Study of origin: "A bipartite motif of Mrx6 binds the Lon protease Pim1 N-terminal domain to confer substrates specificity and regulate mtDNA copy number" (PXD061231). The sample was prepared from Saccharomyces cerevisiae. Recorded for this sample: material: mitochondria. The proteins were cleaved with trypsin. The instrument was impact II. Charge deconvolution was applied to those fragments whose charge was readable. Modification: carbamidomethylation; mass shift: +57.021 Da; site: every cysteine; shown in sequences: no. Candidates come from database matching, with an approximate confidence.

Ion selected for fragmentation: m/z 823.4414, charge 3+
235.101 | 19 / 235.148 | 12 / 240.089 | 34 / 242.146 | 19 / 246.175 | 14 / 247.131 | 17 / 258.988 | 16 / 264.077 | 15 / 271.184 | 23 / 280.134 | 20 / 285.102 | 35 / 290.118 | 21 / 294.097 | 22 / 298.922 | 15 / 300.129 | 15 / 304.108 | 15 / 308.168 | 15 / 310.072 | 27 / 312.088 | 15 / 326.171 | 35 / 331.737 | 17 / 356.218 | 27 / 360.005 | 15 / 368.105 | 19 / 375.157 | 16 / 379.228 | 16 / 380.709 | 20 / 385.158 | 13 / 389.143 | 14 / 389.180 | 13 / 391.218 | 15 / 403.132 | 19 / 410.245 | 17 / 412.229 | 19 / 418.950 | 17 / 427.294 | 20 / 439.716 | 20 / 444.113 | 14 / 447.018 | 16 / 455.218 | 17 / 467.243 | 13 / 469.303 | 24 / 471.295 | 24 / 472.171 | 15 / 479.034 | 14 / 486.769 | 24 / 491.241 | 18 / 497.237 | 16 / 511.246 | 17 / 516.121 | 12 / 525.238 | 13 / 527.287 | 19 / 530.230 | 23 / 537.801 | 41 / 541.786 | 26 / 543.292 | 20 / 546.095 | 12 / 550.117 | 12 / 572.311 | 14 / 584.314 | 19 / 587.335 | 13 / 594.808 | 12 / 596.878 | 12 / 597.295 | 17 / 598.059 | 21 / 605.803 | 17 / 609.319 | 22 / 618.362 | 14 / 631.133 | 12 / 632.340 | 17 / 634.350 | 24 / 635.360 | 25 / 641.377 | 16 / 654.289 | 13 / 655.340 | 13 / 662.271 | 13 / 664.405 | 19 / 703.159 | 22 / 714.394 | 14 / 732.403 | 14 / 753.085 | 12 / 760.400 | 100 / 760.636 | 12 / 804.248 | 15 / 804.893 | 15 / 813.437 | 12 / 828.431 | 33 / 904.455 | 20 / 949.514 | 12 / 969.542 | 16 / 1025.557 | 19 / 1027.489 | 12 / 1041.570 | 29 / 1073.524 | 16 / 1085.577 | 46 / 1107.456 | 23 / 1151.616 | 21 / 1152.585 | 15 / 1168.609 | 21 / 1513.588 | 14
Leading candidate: KFQEINPLDTIQETFIQYLK
Probability correct: 0.60
Close rivals: none found
Fragment matches:
380.709	b6++
543.292	b9++
664.405	y5
714.394	b12++
760.400	b6
1041.570	y8
1085.577	b9
1151.616	y9-H2O
1152.585	y9-NH3
1168.609	b10-H2O